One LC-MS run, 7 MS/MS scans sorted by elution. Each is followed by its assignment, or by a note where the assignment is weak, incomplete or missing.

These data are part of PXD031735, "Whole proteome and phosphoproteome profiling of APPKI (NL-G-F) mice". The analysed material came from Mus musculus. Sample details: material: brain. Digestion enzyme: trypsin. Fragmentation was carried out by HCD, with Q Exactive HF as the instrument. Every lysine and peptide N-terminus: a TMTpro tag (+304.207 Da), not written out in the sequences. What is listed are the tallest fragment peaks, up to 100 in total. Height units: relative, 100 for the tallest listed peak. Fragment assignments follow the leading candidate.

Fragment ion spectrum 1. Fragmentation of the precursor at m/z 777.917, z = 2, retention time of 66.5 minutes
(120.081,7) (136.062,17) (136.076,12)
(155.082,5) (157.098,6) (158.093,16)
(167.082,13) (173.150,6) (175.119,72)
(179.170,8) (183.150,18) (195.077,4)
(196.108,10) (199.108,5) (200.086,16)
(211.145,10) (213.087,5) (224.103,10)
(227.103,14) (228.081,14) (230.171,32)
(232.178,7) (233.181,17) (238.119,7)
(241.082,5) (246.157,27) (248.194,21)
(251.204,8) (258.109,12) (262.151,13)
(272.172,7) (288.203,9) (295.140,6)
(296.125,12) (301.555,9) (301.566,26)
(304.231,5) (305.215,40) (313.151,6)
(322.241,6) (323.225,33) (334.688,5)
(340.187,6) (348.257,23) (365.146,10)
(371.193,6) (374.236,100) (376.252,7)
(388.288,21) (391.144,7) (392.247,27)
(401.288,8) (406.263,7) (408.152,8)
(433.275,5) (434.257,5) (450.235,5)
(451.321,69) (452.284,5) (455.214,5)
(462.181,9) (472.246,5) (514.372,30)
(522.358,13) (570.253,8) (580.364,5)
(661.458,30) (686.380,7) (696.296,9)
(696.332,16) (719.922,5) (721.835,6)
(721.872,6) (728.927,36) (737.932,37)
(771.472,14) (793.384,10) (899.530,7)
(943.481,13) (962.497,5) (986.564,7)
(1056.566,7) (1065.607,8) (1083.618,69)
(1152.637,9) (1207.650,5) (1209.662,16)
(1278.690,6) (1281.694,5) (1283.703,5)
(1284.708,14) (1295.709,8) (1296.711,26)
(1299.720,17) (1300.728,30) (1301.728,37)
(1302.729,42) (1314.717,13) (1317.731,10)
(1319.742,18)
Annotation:
| m/z | ion |
|---|---|
| 175.12 | y1 +R |
| 288.20 | y2 +L |
| 401.29 | y3 +L |
| 514.37 | y4 +I |
| 771.47 | y6 +QE |
| 899.53 | y7 +Q |
| 986.56 | y8 +S |
| 1083.62 | y9 +P |
| 158.09 | y1-17 |
| 1065.61 | y9-18 |
| 686.38 | b4-98 |
| 943.48 | b6-98 |
| 1056.57 | b7-98 |
| 728.93 | parent-98^2 |
| 305.22 | whole tag |
Potential peptides:
1) S[+79.9663]PSQQEILLR: very strong, 99%
Mods: phosphorylation on S1
Matched intensity: 22%
Bond coverage: 8 of 9

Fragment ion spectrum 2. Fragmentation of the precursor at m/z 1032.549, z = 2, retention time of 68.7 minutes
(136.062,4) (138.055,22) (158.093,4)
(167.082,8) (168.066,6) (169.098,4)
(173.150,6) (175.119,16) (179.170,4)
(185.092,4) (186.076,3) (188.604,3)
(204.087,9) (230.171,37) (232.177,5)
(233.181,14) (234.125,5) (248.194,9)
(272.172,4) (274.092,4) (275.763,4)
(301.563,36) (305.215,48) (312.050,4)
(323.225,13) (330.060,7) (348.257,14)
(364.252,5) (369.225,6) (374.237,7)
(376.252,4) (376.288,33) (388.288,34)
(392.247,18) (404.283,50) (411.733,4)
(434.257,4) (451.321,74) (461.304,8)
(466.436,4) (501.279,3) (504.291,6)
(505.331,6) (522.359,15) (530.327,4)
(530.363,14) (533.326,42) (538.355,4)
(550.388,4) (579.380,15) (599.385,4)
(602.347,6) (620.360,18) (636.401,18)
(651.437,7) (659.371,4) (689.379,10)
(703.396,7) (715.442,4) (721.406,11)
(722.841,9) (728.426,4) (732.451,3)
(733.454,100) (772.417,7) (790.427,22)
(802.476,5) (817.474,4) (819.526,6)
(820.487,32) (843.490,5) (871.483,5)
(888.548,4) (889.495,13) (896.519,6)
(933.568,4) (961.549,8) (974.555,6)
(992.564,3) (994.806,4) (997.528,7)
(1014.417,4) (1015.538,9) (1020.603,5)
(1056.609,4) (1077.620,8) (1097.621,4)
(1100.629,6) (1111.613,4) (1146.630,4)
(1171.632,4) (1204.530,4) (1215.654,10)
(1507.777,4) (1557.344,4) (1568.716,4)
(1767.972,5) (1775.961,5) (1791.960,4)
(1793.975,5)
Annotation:
| m/z | ion |
|---|---|
| 451.32 | y1 +K |
| 522.36 | y2 +A |
| 579.38 | y3 +G |
| 636.40 | y4 +G |
| 733.45 | y5 +P |
| 820.49 | y6 +S |
| 933.57 | y7 +I |
| 1020.60 | y8 +S |
| 1077.62 | y9 +G |
| 404.28 | b1 +V |
| 533.33 | b2 +E |
| 620.36 | b3 +S |
| 721.41 | b4 +T |
| 802.48 | y6-18 |
| 602.35 | b3-18 |
| 703.40 | b4-18 |
| 790.43 | b5-98 |
| 889.50 | b6-98 |
| 1146.63 | b9-98 |
| 376.29 | a1 |
| 505.33 | a2 |
| 167.08 | int SP-18 |
| 185.09 | int SP |
| 305.22 | whole tag |
Potential peptides:
1) VESTS[+79.9663]VGSISPGGAK: strong, 95%
Mods: phosphorylation on S5
Matched intensity: 50%
Bond coverage: 13 of 14

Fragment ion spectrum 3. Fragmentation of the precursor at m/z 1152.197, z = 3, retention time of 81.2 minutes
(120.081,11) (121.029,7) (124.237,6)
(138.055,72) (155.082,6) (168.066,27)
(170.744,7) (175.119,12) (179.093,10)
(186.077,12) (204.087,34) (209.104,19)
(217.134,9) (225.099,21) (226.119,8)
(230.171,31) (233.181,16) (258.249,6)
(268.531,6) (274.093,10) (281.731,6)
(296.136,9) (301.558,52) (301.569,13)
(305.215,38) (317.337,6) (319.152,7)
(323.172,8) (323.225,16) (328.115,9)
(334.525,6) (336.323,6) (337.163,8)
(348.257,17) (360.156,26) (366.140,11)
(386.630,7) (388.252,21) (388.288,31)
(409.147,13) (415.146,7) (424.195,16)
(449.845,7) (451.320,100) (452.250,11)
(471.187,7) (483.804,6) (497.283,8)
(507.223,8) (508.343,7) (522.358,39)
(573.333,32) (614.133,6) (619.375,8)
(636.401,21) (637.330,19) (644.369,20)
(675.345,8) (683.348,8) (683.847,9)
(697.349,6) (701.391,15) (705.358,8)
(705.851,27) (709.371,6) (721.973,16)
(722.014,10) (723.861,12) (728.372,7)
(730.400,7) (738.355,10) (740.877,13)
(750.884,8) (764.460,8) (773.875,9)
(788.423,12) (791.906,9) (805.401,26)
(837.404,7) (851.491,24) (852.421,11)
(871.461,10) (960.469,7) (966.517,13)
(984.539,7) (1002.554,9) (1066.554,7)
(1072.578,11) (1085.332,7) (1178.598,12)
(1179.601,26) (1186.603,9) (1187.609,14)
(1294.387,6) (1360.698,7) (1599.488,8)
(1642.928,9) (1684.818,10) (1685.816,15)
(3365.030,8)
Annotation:
| m/z | ion |
|---|---|
| 451.32 | y1 +K |
| 522.36 | y2 +A |
| 636.40 | y3 +N |
| 764.46 | y4 +Q |
| 851.49 | y5 +S |
| 966.52 | y6 +D |
| 1178.60 | y8 +PD |
| 1684.82 | y12 |
| 452.25 | b1 +M[+15.9949] |
| 637.33 | b3 +GQ |
| 852.42 | b6 +AGS |
| 1066.55 | b8 +TI |
| 619.38 | y3-17 |
| 573.33 | b3-64 |
| 644.37 | b4-64 |
| 701.39 | b5-64 |
| 788.42 | b6-64 |
| 1002.55 | b8-64 |
| 328.12 | int PDD |
| 337.16 | int HAQ |
| 360.16 | int PFD |
| 415.15 | int PDDS |
| 507.22 | int PFDF |
| 120.08 | immonium F |
| 305.22 | whole tag |
| 1685.82 | y12+i |
Potential peptides:
1) M[+15.9949]GQAGSTISNS[+79.9663]HAQPFDFPDDSQNAK: weak, 45%
2) M[+15.9949]GQAGSTIS[+79.9663]NSHAQPFDFPDDSQNAK: very weak, 35%
3) M[+15.9949]GQAGST[+79.9663]ISNSHAQPFDFPDDSQNAK: very weak, 5%
The doubt is over which residue is modified.

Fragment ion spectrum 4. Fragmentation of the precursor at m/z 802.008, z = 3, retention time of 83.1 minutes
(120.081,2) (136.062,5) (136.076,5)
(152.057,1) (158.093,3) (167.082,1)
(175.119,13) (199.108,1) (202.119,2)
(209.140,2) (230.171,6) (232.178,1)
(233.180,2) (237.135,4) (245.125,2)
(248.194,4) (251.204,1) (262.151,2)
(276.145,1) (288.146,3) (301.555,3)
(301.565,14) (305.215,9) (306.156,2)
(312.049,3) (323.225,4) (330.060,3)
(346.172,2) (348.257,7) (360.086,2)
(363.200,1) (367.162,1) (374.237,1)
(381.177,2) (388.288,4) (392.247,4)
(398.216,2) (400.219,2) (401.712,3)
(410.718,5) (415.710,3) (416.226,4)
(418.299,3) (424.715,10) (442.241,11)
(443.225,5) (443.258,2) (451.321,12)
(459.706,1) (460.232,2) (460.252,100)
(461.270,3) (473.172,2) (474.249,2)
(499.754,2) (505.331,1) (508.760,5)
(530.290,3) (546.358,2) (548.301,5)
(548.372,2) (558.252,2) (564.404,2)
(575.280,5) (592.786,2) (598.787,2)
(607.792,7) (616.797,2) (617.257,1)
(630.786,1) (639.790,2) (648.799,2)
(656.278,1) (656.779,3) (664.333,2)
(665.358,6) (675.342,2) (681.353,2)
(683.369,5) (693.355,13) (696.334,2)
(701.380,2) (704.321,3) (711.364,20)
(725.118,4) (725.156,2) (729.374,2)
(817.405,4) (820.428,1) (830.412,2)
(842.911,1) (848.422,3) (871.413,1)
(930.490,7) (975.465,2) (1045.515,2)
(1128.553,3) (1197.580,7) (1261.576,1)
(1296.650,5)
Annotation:
| m/z | ion |
|---|---|
| 175.12 | y1 +R |
| 262.15 | y2 +S |
| 363.20 | y3 +T |
| 460.25 | y4 +P |
| 575.28 | y5 +D |
| 288.15 | y5^2 |
| 704.32 | y6 +E |
| 817.41 | y7 +L |
| 930.49 | y8 +L |
| 1045.52 | y9 +D |
| 392.25 | b1 +S |
| 158.09 | y1-17 |
| 245.13 | y2-17 |
| 346.17 | y3-17 |
| 442.24 | y4-18 |
| 443.23 | y4-17 |
| 558.25 | y5-17 |
| 1128.55 | y10-64 |
| 1261.58 | y11-98 |
| 461.27 | b2-18 |
| 548.30 | b3-98 |
| 711.36 | b4-98 |
| 848.42 | b5-98 |
| 424.72 | b5-98^2 |
| 474.25 | b6-98^2 |
| 199.11 | int PT |
| 209.14 | int HV-28 |
| 237.14 | int HV |
| 136.08 | immonium Y |
| 305.22 | whole tag |
Potential peptides:
1) SSS[+79.9663]YHVS[+79.9663]M[+15.9949]DLLEDPTSR: weak, 50%
2) SS[+79.9663]SYHVS[+79.9663]M[+15.9949]DLLEDPTSR: weak, 45%
3) S[+79.9663]SSYHVS[+79.9663]M[+15.9949]DLLEDPTSR: very weak, 5%
The doubt is over which residue is modified.

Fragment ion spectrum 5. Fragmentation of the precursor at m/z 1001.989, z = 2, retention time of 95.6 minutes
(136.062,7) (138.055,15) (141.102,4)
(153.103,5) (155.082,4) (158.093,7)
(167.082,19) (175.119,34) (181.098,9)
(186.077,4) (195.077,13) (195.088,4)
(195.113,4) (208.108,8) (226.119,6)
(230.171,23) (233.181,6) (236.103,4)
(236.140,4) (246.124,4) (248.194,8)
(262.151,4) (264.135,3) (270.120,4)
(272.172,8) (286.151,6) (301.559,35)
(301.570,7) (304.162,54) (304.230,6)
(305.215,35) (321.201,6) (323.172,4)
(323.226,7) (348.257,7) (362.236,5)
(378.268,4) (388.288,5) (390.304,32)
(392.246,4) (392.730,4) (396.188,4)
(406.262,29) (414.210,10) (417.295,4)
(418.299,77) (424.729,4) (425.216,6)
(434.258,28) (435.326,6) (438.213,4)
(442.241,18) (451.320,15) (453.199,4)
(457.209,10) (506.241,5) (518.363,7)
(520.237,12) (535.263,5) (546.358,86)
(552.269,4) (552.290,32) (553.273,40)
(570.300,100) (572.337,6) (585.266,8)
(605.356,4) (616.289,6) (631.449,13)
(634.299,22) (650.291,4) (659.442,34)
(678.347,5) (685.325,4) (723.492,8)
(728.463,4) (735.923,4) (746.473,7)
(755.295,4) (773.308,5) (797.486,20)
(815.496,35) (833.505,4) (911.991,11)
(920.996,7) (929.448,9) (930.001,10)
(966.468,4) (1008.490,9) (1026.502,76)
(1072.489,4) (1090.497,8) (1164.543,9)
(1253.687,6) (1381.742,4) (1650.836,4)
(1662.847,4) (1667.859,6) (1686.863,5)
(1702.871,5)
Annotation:
| m/z | ion |
|---|---|
| 175.12 | y1 +R |
| 262.15 | y2 +S |
| 506.24 | y4 +PM[+15.9949] |
| 634.30 | y5 +Q |
| 1090.50 | y9 |
| 418.30 | b1 +L |
| 546.36 | b2 +Q |
| 659.44 | b3 +I |
| 746.47 | b4 +S |
| 158.09 | y1-17 |
| 442.24 | y4-64 |
| 570.30 | y5-64 |
| 616.29 | y5-18 |
| 685.33 | y6-64 |
| 929.45 | y8-64 |
| 1026.50 | y9-64 |
| 1072.49 | y9-18 |
| 728.46 | b4-18 |
| 815.50 | b5-98 |
| 390.30 | a1 |
| 518.36 | a2 |
| 631.45 | a3 |
| 457.21 | int PPFD |
| 585.27 | int PPFDQ |
| 305.22 | whole tag |
Potential peptides:
1) LQISS[+79.9663]PPFDQPM[+15.9949]SR: very strong, 98%
Mods: phosphorylation on S5 and oxidation on M12
Matched intensity: 49%
Bond coverage: 9 of 13

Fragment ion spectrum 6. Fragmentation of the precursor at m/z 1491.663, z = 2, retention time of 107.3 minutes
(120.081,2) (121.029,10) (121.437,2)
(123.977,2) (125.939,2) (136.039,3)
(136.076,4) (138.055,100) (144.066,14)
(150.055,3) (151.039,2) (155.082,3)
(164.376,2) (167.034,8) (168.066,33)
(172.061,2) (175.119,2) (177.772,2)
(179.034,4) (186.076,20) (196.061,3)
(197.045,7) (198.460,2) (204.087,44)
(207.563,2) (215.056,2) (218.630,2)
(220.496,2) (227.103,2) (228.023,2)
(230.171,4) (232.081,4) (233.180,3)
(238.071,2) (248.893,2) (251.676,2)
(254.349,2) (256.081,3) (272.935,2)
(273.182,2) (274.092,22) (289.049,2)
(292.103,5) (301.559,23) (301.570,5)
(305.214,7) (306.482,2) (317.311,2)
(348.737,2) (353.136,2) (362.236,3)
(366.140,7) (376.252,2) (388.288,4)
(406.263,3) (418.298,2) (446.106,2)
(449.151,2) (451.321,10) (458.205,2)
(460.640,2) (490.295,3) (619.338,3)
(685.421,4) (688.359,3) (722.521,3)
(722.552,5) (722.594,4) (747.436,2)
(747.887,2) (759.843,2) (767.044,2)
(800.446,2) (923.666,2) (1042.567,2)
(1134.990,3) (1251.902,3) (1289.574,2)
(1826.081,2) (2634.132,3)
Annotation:
| m/z | ion |
|---|---|
| 451.32 | y1 +K |
| 685.42 | y3 +FS |
| 800.45 | y4 +D |
| 362.24 | b1 +G |
| 490.30 | b2 +Q |
| 619.34 | b3 +E |
| 688.36 | b4-98 |
| 120.08 | immonium F |
| 305.21 | whole tag |
Potential peptides:
1) GQES[+79.9663]SSDQEQVDVES[+79.9663]IDFSK: weak, 40%
2) GQESSS[+79.9663]DQEQVDVES[+79.9663]IDFSK: very weak, 20%
3) GQESS[+79.9663]SDQEQVDVES[+79.9663]IDFSK: very weak, 15%
The doubt is over which residue is modified.

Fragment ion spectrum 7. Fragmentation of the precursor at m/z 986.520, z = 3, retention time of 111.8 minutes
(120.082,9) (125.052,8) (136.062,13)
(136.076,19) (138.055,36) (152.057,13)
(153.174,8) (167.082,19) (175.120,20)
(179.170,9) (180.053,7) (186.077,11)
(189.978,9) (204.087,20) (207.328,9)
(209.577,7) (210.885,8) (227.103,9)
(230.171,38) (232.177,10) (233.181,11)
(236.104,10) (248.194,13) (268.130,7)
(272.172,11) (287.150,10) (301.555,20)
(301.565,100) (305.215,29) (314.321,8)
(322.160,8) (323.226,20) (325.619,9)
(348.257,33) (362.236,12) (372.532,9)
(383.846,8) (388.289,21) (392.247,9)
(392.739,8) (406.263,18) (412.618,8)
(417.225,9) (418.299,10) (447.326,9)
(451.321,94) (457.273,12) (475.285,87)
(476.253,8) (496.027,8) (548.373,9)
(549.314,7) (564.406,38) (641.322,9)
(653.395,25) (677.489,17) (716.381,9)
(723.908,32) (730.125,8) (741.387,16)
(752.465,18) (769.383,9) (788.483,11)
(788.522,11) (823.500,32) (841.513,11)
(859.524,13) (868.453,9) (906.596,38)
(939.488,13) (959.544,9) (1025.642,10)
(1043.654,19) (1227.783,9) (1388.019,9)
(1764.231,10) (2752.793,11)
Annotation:
| m/z | ion |
|---|---|
| 451.32 | y1 +K |
| 564.41 | y2 +L |
| 677.49 | y3 +L |
| 906.60 | y5 +TQ |
| 1043.65 | y6 +H |
| 406.26 | b1 +T |
| 769.38 | b4 +S[+79.9663]PV |
| 868.45 | b5 +V |
| 939.49 | b6 +A |
| 788.52 | y4-17 |
| 1025.64 | y6-18 |
| 475.29 | b2-98 |
| 841.51 | b6-98 |
| 741.39 | a4 |
| 305.22 | whole tag |
Potential peptides:
1) TS[+79.9663]PVVAPTSEPSS[+79.9663]PLHTQLLK: weak, 40%
2) TS[+79.9663]PVVAPTSEPS[+79.9663]SPLHTQLLK: very weak, 20%
3) TS[+79.9663]PVVAPTS[+79.9663]EPSSPLHTQLLK: very weak, 20%
4) TS[+79.9663]PVVAPT[+79.9663]SEPSSPLHTQLLK: very weak, 15%
The doubt is over which residue is modified.